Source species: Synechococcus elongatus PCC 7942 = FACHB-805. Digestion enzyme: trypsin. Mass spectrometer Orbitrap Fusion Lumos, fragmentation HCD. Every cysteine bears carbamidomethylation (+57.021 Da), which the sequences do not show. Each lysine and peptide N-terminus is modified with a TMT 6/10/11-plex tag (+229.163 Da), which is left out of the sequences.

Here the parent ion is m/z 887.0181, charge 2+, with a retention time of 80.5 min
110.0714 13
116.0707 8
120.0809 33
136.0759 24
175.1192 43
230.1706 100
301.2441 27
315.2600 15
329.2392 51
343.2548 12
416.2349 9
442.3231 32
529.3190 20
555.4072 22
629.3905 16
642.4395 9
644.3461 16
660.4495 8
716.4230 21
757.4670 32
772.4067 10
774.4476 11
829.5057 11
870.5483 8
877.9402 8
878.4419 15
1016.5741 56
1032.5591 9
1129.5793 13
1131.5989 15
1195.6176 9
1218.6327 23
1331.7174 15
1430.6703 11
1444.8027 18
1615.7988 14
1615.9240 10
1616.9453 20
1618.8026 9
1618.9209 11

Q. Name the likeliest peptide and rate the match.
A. VLLSN(deam)LEGTAVTAVR, confident

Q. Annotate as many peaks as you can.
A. y1 175.1192 | whole tag 230.1706 | a1 301.2441 | b1 329.2392 | b2 442.3231 | b3 555.4072 | b4 642.4395 | b5 757.4670 | y8 774.4476 | b6 870.5483 | y10 1016.5741 | y11 1131.5989 | y12 1218.6327 | y13 1331.7174 | y14 1444.8027

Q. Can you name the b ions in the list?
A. b1, b2, b3, b4, b5 and b6.

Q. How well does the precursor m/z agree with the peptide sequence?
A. Taking 887.0196 as the calculated m/z, the error equals -1.7 ppm.

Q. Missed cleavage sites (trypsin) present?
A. No missed sites.

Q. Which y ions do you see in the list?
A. y1, y8, y10, y11, y12, y13 and y14.